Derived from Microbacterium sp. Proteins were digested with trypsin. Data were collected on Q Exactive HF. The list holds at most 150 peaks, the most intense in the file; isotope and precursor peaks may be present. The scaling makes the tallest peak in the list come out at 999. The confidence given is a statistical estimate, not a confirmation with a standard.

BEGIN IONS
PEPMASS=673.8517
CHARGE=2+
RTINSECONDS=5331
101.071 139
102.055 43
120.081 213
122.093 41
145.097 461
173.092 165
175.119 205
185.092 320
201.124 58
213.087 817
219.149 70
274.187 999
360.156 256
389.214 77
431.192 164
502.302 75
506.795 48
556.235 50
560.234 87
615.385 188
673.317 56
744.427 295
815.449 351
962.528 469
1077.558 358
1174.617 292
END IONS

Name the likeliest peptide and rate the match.
1. TAPDFAELIDVR (0.99)

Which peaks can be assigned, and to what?
175.119 (y(1) +R), 274.187 (y(2) +V), 389.214 (y(3) +D), 502.302 (y(4) +I), 615.385 (y(5) +L), 744.427 (y(6) +E), 815.449 (y(7) +A), 962.528 (y(8) +F), 1077.558 (y(9) +D), 1174.617 (y(10) +P), 173.092 (b(2) +TA), 145.097 (a(2)), 185.092 (internal PD-CO), 213.087 (internal PD), 360.156 (internal PDF), 431.192 (internal APDF), 560.234 (internal PDFAE), 673.317 (internal PDFAEL), 102.055 (E immonium), 120.081 (F immonium)

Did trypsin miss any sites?
Count: 0.

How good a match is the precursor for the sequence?
Taking 673.8512 as the calculated m/z, the error equals +0.8 ppm.